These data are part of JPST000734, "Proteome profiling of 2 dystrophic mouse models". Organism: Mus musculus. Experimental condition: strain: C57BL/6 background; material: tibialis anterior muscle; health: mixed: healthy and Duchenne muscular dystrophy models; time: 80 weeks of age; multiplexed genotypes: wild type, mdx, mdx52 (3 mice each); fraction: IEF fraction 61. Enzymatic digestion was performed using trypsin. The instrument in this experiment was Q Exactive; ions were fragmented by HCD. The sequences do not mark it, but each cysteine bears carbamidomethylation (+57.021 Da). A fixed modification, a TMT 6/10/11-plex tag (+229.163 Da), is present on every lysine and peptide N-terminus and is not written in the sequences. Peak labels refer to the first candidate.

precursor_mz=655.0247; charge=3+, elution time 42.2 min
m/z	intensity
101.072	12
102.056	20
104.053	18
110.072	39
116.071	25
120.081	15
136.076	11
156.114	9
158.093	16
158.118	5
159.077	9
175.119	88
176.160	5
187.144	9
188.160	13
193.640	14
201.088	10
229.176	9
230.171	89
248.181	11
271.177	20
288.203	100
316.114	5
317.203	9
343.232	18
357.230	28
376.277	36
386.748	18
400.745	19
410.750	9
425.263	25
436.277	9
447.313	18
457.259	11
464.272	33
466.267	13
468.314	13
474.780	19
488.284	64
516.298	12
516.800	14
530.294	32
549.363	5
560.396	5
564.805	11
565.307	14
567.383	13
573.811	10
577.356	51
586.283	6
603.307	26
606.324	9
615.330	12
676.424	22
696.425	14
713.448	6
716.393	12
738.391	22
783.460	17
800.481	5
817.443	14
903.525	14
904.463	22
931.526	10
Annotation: 288.20 [y2]; 230.17 [tag ion]; 175.12 [y1]; 488.28 [y4]; 530.29 [b7^2]; 357.23 [b4^2]; 603.31 [y5]; 738.39 [b11^2]; 271.18 [y2-NH3]; 102.06 [immonium E]; 400.75 [b5^2]; 104.05 [immonium M]; 783.46 [b5-NH3]; 158.09 [y1-NH3]; 565.31 [b8-H2O^2 13C]; 903.53 [a6]; 817.44 [y7]; 193.64 [b1^2]; 696.43 [b4-NH3]; 567.38 [b3-NH3]; 468.31 [b2-NH3]; 466.27 [b6^2]; 615.33 [b9-H2O^2]; 101.07 [immonium Q]; 716.39 [y6]; 564.81 [b8-H2O^2]; 457.26 [b6-H2O^2]; 201.09 [internal AE]; 573.81 [b8^2]; 931.53 [b6]; 586.28 [y5-NH3]; 713.45 [b4]; 800.48 [b5]; 316.11 [internal DAE]
Rank 1: RVVESMQSTLDAEIR
Estimated probability: 99%
Other candidates: n/a
Formula: C79[13C]4H144N23[15N]O28S | Theoretical neutral mass: 1962.0407 Da | Precursor error: +5.9 ppm | Cleavages seen: 11 of 14 | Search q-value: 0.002 | Observed mass: 1962.052 Da | Residues whose order the peaks leave open: V2-E4, A12-E13